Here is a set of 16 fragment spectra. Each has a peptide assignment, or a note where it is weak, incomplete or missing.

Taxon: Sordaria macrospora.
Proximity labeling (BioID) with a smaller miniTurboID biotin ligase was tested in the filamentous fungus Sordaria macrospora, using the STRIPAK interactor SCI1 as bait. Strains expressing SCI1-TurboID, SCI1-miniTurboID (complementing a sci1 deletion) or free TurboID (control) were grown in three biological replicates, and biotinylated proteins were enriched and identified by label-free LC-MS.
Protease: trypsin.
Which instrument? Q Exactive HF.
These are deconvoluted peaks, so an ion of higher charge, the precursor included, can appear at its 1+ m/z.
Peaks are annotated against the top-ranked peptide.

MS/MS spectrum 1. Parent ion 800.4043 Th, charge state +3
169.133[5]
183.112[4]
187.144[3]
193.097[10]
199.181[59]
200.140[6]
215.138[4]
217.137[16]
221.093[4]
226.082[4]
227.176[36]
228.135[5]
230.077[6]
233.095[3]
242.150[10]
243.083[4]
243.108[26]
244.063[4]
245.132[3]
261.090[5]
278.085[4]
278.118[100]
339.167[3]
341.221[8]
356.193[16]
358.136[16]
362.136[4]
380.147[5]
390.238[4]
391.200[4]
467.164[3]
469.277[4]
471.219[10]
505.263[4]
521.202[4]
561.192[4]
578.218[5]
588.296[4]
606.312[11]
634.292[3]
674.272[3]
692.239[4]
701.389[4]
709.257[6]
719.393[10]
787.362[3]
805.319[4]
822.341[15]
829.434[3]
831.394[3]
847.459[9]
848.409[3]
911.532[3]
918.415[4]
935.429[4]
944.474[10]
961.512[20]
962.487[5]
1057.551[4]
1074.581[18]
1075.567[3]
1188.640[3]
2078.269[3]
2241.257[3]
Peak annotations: y2 +MQ at 278.118, y3 +I at 391.200, b2 +LL at 227.176, b3 +Y at 390.238, b4 +D at 505.263, b5 +T at 606.312, b6 +L at 719.393, b7 +Q at 847.459, b8 +N at 961.512, b9 +I at 1074.581, y2-NH3 at 261.090, b5-H2O at 588.296, b6-H2O at 701.389, b7-H2O at 829.434, b8-NH3 at 944.474, b9-NH3 at 1057.551, a2 at 199.181, int. TL-CO at 187.144, int. GY-CO at 193.097, int. NI-CO at 200.140, int. TL at 215.138, int. LM-CO at 217.137, int. GY at 221.093, int. NI at 228.135, int. DN at 230.077, int. LQ at 242.150, int. QN at 243.108, int. LM at 245.132, int. LQN at 356.193, int. DNQ at 358.136, int. YDT-H2O at 362.136, int. YDT at 380.147, int. LQNI at 469.277, int. DNQI at 471.219, int. YDNQ at 521.202
Ranked matches:
1. LLYDTLQNILMGYDNQIIMQ | 99%

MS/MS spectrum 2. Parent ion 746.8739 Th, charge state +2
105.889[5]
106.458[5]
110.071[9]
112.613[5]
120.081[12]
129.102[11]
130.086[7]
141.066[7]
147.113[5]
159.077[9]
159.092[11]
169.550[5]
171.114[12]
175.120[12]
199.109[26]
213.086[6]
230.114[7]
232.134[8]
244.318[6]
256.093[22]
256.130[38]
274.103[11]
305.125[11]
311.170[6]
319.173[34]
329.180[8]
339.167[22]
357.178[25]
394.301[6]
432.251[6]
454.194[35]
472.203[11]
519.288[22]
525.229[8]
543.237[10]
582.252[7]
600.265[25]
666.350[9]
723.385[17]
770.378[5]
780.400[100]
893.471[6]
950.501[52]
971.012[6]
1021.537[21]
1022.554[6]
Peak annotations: y1 +R at 175.120, y3 +GS at 319.173, y4 +I at 432.251, y5 +S at 519.288, y6 +F at 666.350, y7 +G at 723.385, y8 +G at 780.400, y9 +L at 893.471, y10 +G at 950.501, y11 +A at 1021.537, b2 +[+27.9949]-GL at 199.109, b3 +G at 256.130, b4 +T at 357.178, b5 +D at 472.203, b6 +A at 543.237, b7 +G at 600.265, b9 +LG at 770.378, b4-H2O at 339.167, b5-H2O at 454.194, b6-H2O at 525.229, b7-H2O at 582.252, a2 at 171.114, a4 at 329.180, int. GT-H2O at 141.066, int. GT at 159.077, int. GTD-H2O at 256.093, int. GTD at 274.103, immonium F at 120.081
Ranked matches:
1. [+27.9949]-GLGTDAGLGGFSIGSR | 85%

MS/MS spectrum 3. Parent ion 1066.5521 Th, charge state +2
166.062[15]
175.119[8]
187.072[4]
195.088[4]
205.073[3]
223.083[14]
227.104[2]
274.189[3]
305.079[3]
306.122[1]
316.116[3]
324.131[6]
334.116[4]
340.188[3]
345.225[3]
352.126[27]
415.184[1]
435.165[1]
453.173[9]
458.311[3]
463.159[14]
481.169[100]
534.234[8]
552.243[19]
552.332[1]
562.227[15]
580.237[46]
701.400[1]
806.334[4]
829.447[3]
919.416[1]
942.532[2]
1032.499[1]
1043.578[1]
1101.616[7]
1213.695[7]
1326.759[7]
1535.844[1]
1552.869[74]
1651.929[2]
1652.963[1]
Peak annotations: y1 +R at 175.119, y3 +GI at 345.225, y4 +L at 458.311, y6 +NE at 701.400, y7 +Q at 829.447, y8 +I at 942.532, y9 +T at 1043.578, y11 +LG at 1213.695, y14 +PEL at 1552.869, y15 +V at 1651.929, b1 +[+27.9949]-H at 166.062, b2 +G at 223.083, b3 +E at 352.126, b4 +E at 481.169, b5 +V at 580.237, b7 +PE at 806.334, b8 +L at 919.416, b9 +L at 1032.499, y14-NH3 at 1535.844, b2-H2O at 205.073, b3-H2O at 334.116, b4-H2O at 463.159, b5-H2O at 562.227, a2 at 195.088, a3 at 324.131, a4 at 453.173, a5 at 552.243, int. GE at 187.072, int. PE at 227.104, int. GEE at 316.116, int. PEL at 340.188, int. GEEV at 415.184
Ranked matches:
1. [+27.9949]-HGEEVPELLGTIQNELGIR | 90%

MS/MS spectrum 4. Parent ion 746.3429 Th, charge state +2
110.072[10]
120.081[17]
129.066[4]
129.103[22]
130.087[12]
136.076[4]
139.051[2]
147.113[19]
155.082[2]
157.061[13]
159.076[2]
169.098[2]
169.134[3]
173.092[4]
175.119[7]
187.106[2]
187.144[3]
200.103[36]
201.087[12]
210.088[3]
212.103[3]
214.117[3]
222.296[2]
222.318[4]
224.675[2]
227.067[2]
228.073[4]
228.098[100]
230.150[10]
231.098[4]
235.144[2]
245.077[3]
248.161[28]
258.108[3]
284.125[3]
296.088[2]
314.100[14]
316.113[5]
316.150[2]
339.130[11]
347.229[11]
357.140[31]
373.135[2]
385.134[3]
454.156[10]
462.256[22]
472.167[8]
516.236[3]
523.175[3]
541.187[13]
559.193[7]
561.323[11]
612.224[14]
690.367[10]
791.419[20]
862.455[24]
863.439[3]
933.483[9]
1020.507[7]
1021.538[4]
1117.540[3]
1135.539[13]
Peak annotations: y1 +K at 147.113, y2 +T at 248.161, y3 +V at 347.229, y4 +D at 462.256, y5 +V at 561.323, y6 +E at 690.367, y7 +T at 791.419, y8 +A at 862.455, y9 +A at 933.483, y11 +DS at 1135.539, b2 +[+27.9949]-AG at 157.061, b3 +A at 228.098, b4 +E at 357.140, b5 +D at 472.167, b6 +S at 559.193, y1-H2O at 129.103, y1-NH3 at 130.087, y2-H2O at 230.150, y11-H2O at 1117.540, b2-H2O at 139.051, b3-H2O at 210.088, b4-H2O at 339.130, b5-H2O at 454.156, b6-H2O at 541.187, b7-H2O at 612.224, a2 at 129.066, a3 at 200.103, int. AT-H2O at 155.082, int. SA at 159.076, int. AT at 173.092, int. AE at 201.087, int. ED-H2O at 227.067, int. TE at 231.098, int. ED at 245.077, int. GAE at 258.108, int. AED at 316.113, int. DVT at 316.150, int. GAED at 373.135
Ranked matches:
1. [+27.9949]-AGAEDSAATEVDVTK | 85%

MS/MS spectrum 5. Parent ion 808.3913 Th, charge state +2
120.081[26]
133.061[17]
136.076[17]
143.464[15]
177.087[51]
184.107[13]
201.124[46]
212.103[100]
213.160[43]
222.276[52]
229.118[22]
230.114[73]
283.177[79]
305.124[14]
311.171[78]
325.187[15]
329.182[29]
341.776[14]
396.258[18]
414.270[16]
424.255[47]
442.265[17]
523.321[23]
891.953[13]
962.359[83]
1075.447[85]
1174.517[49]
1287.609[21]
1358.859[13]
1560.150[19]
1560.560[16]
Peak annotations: y2 +SA at 177.087, y8 at 962.359, y9 +L at 1075.447, y10 +V at 1174.517, y11 +L at 1287.609, b3 +AGT at 230.114, b4 +V at 329.182, b5 +L at 442.265, b3-H2O at 212.103, b4-H2O at 311.171, b5-H2O at 424.255, b6-H2O at 523.321, a5 at 414.270, int. TV at 201.124, int. VL at 213.160, immonium F at 120.081
Ranked matches:
1. AGTVLVLFEETQESA with a sodium ion in place of a proton (+21.982 Da); the site is not settled | 40%

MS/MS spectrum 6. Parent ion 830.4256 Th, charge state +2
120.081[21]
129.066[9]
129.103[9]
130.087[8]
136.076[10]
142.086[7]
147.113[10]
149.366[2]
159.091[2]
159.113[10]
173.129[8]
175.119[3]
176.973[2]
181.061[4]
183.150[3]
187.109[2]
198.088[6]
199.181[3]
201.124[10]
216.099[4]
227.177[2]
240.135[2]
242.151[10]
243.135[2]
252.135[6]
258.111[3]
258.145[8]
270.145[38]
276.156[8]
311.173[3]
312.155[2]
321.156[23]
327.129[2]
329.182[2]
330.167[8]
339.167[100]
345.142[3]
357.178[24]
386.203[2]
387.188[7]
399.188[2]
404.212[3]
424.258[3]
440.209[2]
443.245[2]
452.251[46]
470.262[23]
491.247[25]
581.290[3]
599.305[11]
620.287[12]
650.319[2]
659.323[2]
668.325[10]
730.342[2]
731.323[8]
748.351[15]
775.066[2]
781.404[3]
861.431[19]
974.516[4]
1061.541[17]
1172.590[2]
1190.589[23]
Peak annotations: y1 +K at 147.113, y2 +E at 276.156, y3 +Q at 404.212, y4 +S at 491.247, y5 +E at 620.287, y6 +Q at 748.351, y7 +L at 861.431, y8 +L at 974.516, y9 +S at 1061.541, y10 +E at 1190.589, b1 +[+27.9949]-I at 142.086, b2 +Q at 270.145, b3 +S at 357.178, b4 +L at 470.262, b5 +E at 599.305, y1-H2O at 129.103, y1-NH3 at 130.087, y2-H2O at 258.145, y3-H2O at 386.203, y3-NH3 at 387.188, y6-H2O at 730.342, y6-NH3 at 731.323, y10-H2O at 1172.590, b2-H2O at 252.135, b3-H2O at 339.167, b4-H2O at 452.251, b5-H2O at 581.290, b6-H2O at 668.325, b7-H2O at 781.404, a2 at 242.151, a3 at 329.182, int. SL-CO at 173.129, int. QS-H2O at 198.088, int. LL-CO at 199.181, int. SL at 201.124, int. QS at 216.099, int. LL at 227.177, int. LE at 243.135, int. QE at 258.111, int. SLE-H2O at 312.155, int. QES-H2O at 327.129, int. SLE at 330.167, int. QES at 345.142
Ranked matches:
1. [+27.9949]-IQSLESLLQESQEK | 90%

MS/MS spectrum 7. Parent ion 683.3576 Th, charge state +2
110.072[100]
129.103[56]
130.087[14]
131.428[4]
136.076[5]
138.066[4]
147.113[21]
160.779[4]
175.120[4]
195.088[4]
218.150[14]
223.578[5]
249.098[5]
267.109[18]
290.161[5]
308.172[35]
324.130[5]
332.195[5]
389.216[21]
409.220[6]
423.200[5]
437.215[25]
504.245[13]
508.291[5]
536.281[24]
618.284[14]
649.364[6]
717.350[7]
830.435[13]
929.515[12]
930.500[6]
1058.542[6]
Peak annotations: y1 +K at 147.113, y2 +A at 218.150, y3 +N at 332.195, y4 +G at 389.216, y5 +N[+0.9840] at 504.245, y6 +N at 618.284, y7 +V at 717.350, y8 +L at 830.435, y9 +V at 929.515, y10 +E at 1058.542, b3 +LGH at 308.172, b4 +E at 437.215, b5 +V at 536.281, b6 +L at 649.364, y1-H2O at 129.103, y1-NH3 at 130.087, b3-H2O at 290.161, a4 at 409.220, a5 at 508.291, int. GH at 195.088, int. HE-H2O at 249.098, int. HE at 267.109, int. GHE at 324.130, int. GHEV at 423.200, immonium H at 110.072
Ranked matches:
1. LGHEVLVNN[+0.9840]GNAK | 98%

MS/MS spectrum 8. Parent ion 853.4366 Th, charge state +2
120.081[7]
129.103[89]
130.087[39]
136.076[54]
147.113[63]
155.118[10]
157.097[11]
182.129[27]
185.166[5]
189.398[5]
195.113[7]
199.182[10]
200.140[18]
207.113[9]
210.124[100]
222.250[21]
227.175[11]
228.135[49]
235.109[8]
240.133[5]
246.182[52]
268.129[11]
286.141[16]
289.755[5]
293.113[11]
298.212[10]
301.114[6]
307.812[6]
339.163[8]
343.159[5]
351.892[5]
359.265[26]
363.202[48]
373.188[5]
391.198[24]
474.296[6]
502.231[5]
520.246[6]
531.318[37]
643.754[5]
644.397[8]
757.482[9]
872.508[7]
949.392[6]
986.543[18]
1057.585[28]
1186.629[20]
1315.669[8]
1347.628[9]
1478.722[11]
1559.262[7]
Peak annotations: y1 +K at 147.113, y2 +V at 246.182, y3 +I at 359.265, y4 +D at 474.296, y5 +G at 531.318, y6 +L at 644.397, y7 +L at 757.482, y8 +D at 872.508, y9 +N at 986.543, y10 +A at 1057.585, y11 +E at 1186.629, y12 +E at 1315.669, y13 +Y at 1478.722, b1 +[+27.9949]-K at 157.097, b2 +A at 228.135, b3 +Y at 391.198, b4 +E at 520.246, b8 at 949.392, b12 at 1347.628, y1-NH3 at 130.087, b2-H2O at 210.124, b3-H2O at 373.188, b4-H2O at 502.231, a1 at 129.103, a2 at 200.140, a3 at 363.202, int. LL-CO at 199.182, int. AY-CO at 207.113, int. LL at 227.175, int. AY at 235.109, int. LGD at 286.141, int. YE at 293.113, int. AND at 301.114, int. NDL at 343.159, immonium Y at 136.076
Ranked matches:
1. [+27.9949]-KAYEEANDLLGDIVK | 90%

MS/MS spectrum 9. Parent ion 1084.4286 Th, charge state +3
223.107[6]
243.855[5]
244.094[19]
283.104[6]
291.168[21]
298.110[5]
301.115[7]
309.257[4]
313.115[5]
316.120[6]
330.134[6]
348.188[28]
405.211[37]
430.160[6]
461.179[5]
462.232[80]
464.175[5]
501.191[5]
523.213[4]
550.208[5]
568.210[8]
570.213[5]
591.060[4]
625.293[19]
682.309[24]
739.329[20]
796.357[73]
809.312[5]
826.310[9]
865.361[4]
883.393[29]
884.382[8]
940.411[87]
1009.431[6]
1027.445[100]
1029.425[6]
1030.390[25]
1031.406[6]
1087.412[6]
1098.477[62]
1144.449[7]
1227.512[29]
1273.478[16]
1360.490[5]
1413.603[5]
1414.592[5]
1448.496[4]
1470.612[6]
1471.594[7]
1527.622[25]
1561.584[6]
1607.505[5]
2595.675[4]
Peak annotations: y3 +SGK at 291.168, y4 +G at 348.188, y5 +G at 405.211, y6 +G at 462.232, y7 +Y at 625.293, y8 +G at 682.309, y9 +G at 739.329, y10 +G at 796.357, y11 +S at 883.393, y12 +G at 940.411, y13 +S at 1027.445, y14 +A at 1098.477, y15 +E at 1227.512, y17 +GE at 1413.603, y18 +G at 1470.612, y19 +G at 1527.622, b5 at 316.120, b7 +S[+27.9949]H at 568.210, b8++ +G at 313.115, b11 +GGS at 826.310, b13 +GF at 1030.390, b14 +G at 1087.412, b15 +G at 1144.449, b16 +E at 1273.478, b17 +S at 1360.490, b20 +GGS at 1561.584, y6-NH3++ at 223.107, y13-H2O at 1009.431, b5-H2O at 298.110, b7-H2O at 550.208, int. GGE at 244.094, int. GGGE at 301.115
Ranked matches:
1. GGSGGS[+27.9949]HGGGSGFGGESGGSYGGGEEASGSGGGYGGGSGK | 45%
2. GGS[+27.9949]GGSHGGGSGFGGESGGSYGGGEEASGSGGGYGGGSGK | 20%
3. [+27.9949]-GGSGGSHGGGSGFGGESGGSYGGGEEASGSGGGYGGGSGK | 15%
The fragments leave the site open.

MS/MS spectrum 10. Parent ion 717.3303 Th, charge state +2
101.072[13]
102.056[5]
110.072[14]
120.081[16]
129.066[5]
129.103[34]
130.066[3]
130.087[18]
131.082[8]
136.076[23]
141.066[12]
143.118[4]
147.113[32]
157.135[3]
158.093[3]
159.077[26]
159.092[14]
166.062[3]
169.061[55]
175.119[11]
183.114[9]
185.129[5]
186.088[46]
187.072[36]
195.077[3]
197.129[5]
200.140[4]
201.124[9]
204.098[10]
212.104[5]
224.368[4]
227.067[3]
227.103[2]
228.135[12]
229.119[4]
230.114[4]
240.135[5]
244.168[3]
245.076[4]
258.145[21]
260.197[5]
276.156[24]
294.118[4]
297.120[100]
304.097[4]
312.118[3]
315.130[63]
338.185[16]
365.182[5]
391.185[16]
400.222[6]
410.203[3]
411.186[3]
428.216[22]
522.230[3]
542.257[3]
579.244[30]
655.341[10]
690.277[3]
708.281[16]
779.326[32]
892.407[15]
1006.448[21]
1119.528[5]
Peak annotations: y1 +K at 147.113, y2 +E at 276.156, y3 +D at 391.185, y4 +M at 522.230, y5 +G at 579.244, y6 +E at 708.281, y7 +A at 779.326, y8 +L at 892.407, y9 +N at 1006.448, y10 +L at 1119.528, b2 +[+27.9949]-GT at 187.072, b3 +Q at 315.130, b4 +L at 428.216, b5 +N at 542.257, b6 +L at 655.341, y1-H2O at 129.103, y1-NH3 at 130.087, y2-H2O at 258.145, y6-H2O at 690.277, b2-H2O at 169.061, b3-H2O at 297.120, b4-H2O at 410.203, b4-NH3 at 411.186, a2 at 159.077, a4 at 400.222, int. LA-CO at 157.135, int. LA at 185.129, int. LN-CO at 200.140, int. TQ-H2O at 212.104, int. DE-H2O at 227.067, int. LN at 228.135, int. TQ at 230.114, int. DE at 245.076, int. GMD at 304.097, immonium Q at 101.072, immonium E at 102.056
Ranked matches:
1. [+27.9949]-GTQLNLAEGMDEK | 85%

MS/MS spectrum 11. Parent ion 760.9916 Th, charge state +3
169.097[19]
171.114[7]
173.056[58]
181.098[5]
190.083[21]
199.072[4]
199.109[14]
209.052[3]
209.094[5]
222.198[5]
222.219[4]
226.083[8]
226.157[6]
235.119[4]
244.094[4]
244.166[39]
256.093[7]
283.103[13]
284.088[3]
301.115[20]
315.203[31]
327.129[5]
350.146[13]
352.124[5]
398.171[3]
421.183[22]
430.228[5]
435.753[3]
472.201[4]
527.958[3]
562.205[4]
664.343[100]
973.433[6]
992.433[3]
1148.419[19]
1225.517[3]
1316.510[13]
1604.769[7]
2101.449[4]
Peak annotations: y2 +PK at 244.166, y3 +A at 315.203, y4 +D at 430.228, y6 +PH at 664.343, y9 +GHD at 973.433, y11 +HD at 1225.517, b2 +GD at 173.056, b3 +Q at 301.115, b4 +P at 398.171, y2-H2O at 226.157, b3-H2O at 283.103, b3-NH3 at 284.088, int. PA at 169.097, int. PT-CO at 171.114, int. PT-H2O at 181.098, int. PT at 199.109, int. PH at 235.119, int. DQ at 244.094, int. HDP at 350.146, int. PHDA at 421.183, int. PTSAD at 472.201
Ranked matches:
1. GDQPAPTSADDHDGHDPHDAPK selected as M+1 | 90%

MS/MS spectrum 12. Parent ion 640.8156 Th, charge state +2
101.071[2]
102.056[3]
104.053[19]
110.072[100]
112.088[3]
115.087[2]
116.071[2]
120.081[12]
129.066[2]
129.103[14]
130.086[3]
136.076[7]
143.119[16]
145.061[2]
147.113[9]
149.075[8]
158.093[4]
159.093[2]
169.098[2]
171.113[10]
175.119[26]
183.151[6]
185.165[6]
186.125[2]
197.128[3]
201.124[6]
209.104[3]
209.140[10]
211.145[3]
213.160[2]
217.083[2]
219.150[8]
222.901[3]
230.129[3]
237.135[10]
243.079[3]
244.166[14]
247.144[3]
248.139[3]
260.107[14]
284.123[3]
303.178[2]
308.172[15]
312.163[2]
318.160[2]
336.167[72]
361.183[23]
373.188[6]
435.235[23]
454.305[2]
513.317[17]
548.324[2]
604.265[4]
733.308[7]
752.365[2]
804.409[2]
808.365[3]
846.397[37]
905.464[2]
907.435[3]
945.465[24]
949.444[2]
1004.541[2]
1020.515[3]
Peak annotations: y1 +R at 175.119, y3 +GE at 361.183, y5 +QD at 604.265, y6 +E at 733.308, y7 +I at 846.397, y8 +V at 945.465, b3 +[+27.9949]-VAH at 336.167, b4 +V at 435.235, b5 +I at 548.324, y1-NH3 at 158.093, b3-H2O at 318.160, a2 at 171.113, a3 at 308.172, int. VI-CO at 185.165, int. AH at 209.104, int. HV-CO at 209.140, int. VI at 213.160, int. HV at 237.135, immonium Q at 101.071, immonium E at 102.056, immonium H at 110.072, immonium R-NH3 at 112.088
Ranked matches:
1. [+27.9949]-VAHVIEQDGER | 65%

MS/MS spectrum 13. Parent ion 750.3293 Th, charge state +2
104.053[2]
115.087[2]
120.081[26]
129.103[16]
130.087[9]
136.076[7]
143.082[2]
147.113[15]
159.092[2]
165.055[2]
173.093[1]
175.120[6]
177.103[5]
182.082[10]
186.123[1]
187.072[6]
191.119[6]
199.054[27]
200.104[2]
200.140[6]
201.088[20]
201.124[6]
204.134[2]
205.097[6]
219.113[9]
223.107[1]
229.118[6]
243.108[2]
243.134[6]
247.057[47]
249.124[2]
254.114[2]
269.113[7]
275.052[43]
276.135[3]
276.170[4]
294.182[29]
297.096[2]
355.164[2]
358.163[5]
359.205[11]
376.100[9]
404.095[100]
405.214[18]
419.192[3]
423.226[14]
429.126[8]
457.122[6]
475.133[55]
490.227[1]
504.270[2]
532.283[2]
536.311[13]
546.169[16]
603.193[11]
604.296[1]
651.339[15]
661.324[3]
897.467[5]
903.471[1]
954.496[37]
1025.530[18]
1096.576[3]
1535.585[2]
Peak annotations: y1 +K at 147.113, y2 +F at 294.182, y3 +E at 423.226, y4 +I at 536.311, y5 +D at 651.339, y7 +FV at 897.467, y8 +G at 954.496, y9 +A at 1025.530, y10 +A at 1096.576, b2 +C[+39.9949]M at 275.052, b3 +E at 404.095, b4 +A at 475.133, b5 +A at 546.169, b6 +G at 603.193, y1-H2O at 129.103, y1-NH3 at 130.087, y2-H2O at 276.170, y3-H2O at 405.214, y9-H2O++ at 504.270, b4-H2O at 457.122, a2 at 247.057, a3 at 376.100, int. AA-CO at 115.087, int. AA at 143.082, int. EA-CO at 173.093, int. GF-CO at 177.103, int. AAG at 200.104, int. EA at 201.088, int. DI-CO at 201.124, int. GF at 205.097, int. DI at 229.118, int. IE at 243.134, int. AGF at 276.135, int. DIE at 358.163, int. GFVD at 419.192, immonium M at 104.053, immonium F at 120.081
Ranked matches:
1. C[+39.9949]MEAAGFVDIEFK | 75%

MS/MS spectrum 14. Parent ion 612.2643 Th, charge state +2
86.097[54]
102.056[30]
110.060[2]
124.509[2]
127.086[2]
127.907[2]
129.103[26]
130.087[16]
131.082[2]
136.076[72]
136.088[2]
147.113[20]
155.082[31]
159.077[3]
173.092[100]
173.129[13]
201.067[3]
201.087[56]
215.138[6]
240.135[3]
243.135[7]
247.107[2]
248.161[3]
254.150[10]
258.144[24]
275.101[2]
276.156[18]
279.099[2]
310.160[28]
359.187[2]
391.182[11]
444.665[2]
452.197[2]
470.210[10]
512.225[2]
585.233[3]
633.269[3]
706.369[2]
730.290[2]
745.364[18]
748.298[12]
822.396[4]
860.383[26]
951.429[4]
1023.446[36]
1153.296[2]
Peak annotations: y1 +K at 147.113, y2 +E at 276.156, y3 +D at 391.182, y5 +DK[+226.0776] at 860.383, y6 +Y at 1023.446, y6++ at 512.225, b2 +AE at 201.087, y1-H2O at 129.103, y1-NH3 at 130.087, y2-H2O at 258.144, a2 at 173.092, int. YD at 279.099, int. DK[+226.0776] at 470.210, int. DK[+226.0776]D at 585.233, int. YDK[+226.0776] at 633.269, int. YDK[+226.0776]D at 748.298, immonium E at 102.056, immonium Y at 136.076
Ranked matches:
1. AEYDK[+226.0776]DEK | 90%

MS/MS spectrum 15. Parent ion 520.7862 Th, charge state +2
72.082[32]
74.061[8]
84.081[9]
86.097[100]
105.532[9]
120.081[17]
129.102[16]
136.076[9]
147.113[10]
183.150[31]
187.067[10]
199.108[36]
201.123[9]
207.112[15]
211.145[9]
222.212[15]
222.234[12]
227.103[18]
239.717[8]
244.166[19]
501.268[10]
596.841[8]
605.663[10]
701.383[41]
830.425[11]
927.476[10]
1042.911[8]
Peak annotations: y1 +K at 147.113, y2 +P at 244.166, y5 +AAS[+27.9949] at 501.268, y7 +SL at 701.383, y8 +E at 830.425, y9 +P at 927.476, b2 +LP at 211.145, y1-H2O at 129.102, a2 at 183.150, int. PE-CO at 199.108, int. SL at 201.123, int. PE at 227.103, immonium K-NH3 at 84.081, immonium L/I at 86.097
Ranked matches:
1. LPESLAAS[+27.9949]PK | 80%

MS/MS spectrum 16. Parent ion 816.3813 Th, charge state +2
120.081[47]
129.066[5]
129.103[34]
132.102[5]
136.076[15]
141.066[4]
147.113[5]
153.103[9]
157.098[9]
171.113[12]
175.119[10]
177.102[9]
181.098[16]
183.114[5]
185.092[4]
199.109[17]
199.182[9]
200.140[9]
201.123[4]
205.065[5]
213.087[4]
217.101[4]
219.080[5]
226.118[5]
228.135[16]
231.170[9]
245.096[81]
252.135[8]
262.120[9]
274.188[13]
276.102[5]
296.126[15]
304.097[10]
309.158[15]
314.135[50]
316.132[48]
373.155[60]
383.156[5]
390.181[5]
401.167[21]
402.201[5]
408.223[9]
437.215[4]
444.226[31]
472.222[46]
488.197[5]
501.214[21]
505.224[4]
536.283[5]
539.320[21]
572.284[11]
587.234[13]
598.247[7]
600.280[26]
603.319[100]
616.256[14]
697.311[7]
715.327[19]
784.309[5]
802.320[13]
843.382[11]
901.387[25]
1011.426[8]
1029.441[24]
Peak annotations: y1 +L at 132.102, y2 +V at 231.170, y6 at 603.319, b6 at 587.234, b8 +SQ at 802.320, b9 +V at 901.387, b11 +GA at 1029.441, y6-CH4SO at 539.320, b8-H2O at 784.309, b11-H2O at 1011.426
Ranked matches:
1. ADPTDSSQVGAPM[+15.9949]AGVL | 85%